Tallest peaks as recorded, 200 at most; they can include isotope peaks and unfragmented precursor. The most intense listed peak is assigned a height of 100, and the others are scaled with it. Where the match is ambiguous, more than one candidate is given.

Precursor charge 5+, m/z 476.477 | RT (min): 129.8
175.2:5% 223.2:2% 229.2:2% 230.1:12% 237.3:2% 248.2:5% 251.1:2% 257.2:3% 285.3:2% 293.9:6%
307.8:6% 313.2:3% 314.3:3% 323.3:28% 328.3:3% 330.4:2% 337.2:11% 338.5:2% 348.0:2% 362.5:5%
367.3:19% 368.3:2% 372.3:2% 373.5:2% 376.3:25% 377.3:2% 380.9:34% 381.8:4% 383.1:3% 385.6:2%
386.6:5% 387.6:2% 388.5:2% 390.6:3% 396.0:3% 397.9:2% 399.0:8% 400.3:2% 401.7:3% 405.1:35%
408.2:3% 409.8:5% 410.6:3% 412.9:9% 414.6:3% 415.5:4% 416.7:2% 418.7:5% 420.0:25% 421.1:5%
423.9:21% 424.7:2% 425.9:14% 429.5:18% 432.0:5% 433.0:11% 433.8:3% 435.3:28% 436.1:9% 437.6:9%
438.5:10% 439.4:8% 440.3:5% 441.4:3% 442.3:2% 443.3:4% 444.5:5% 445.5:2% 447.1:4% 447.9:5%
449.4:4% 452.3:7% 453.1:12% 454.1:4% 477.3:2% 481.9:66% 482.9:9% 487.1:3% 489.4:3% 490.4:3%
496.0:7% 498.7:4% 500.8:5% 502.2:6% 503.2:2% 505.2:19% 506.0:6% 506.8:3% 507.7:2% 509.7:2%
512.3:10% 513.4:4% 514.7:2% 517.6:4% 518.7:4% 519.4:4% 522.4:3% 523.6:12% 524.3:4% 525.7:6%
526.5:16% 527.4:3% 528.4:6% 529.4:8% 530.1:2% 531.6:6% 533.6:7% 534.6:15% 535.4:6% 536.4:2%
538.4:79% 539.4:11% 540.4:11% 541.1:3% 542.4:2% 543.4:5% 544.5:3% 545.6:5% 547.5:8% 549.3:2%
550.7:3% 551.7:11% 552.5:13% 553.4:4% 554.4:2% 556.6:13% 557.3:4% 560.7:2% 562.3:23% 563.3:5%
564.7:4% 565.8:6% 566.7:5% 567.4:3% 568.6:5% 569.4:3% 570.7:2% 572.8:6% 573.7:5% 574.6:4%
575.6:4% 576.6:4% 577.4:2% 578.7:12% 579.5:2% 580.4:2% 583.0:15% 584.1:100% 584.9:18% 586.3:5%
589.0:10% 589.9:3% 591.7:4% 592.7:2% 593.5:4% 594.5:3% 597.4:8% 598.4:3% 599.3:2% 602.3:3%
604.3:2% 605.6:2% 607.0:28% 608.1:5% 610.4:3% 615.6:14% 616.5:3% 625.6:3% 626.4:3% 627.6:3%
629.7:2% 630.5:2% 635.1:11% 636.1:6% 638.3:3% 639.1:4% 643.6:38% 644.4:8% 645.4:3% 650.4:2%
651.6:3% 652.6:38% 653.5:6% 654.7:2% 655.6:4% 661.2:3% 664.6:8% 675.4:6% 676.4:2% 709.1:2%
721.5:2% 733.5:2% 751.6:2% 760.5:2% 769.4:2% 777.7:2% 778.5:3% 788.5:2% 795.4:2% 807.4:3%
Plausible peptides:
* (tmt)-RK(succ)PLNIDHLSDDK(tmt)LR | 75%
* another sequence or form | 25%
Precursor neutral mass: 2377.349 Da
Marked peaks: 175.2 y1+ | 380.9 y4++ | 438.5 y5++ | 481.9 y6++ | 538.4 y7++ | 607.0 y8++ | 405.1 y8+++ | 664.6 y9++ | 412.9 b4++ | 526.5 b6++ | 584.1 b7++ | 652.6 b8++ | 597.4 b2-NH3+ | 643.6 b8-H2O++ | 598.4 b2-NH3+ isotope

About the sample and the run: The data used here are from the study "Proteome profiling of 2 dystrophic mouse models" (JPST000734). Sample: Mus musculus. Experimental condition: strain: C57BL/6 background; material: tibialis anterior muscle; health: mixed: healthy and Duchenne muscular dystrophy models; time: 16 weeks of age; multiplexed genotypes: wild type, mdx, mdx52 (3 mice each). Proteins were subjected to digestion with trypsin. MS/MS on Q Exactive, fragmentation by CID. Fragment masses are of low resolution, good to about 0.5 m/z.